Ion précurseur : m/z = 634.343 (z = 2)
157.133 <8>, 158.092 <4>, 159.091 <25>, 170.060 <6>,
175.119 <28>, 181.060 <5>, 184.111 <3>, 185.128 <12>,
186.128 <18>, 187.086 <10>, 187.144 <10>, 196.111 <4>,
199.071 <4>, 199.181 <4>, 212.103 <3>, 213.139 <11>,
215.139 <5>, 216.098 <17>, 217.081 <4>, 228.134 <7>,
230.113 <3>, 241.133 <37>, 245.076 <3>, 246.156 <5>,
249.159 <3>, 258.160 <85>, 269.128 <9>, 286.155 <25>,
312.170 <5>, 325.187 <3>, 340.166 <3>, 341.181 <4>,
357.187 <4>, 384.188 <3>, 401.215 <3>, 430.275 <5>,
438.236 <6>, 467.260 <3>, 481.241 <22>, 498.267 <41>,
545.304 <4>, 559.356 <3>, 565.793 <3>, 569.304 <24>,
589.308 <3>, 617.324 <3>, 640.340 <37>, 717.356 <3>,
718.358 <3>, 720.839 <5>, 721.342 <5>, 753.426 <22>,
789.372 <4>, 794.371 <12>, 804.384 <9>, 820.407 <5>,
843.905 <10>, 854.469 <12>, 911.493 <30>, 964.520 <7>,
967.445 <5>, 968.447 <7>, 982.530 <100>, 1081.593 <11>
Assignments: 157.133 -> internal LA-CO | 158.092 -> y1-NH3 | 159.091 -> Imm-W | 175.119 -> y1 | 185.128 -> internal LA | 187.144 -> internal TL-CO | 212.103 -> internal AGT-H2O | 215.139 -> internal TL | 228.134 -> internal VAG | 230.113 -> internal AGT | 258.160 -> a2 | 286.155 -> b2 | 357.187 -> b3 | 384.188 -> y3-NH3 | 401.215 -> y3 | 481.241 -> y4-NH3 | 498.267 -> y4 | 569.304 -> y5 | 640.340 -> y6 | 753.426 -> y7 | 854.469 -> y8 | 911.493 -> y9 | 964.520 -> b10 | 982.530 -> y10 | 1081.593 -> y11
Matches:
1) WVAGTLAAPPER, probability 0.99
Modifications: none
Bonds covered: 11 of 11
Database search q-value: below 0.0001
From protein: Acetyltransferase, GNAT family (SPO1676, Q5LSU0)
Residues: 50-61
Species: Ruegeria pomeroyi
Stretches of unproven order: none

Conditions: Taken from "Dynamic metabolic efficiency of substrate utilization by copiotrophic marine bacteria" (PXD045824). The study's record names Alteromonas macleodii and Ruegeria pomeroyi DSS-3. Conditions of this sample: strain: DSS-3; material: cells; medium: acetate. Proteolysis was carried out with trypsin. MS/MS acquired on Orbitrap Fusion.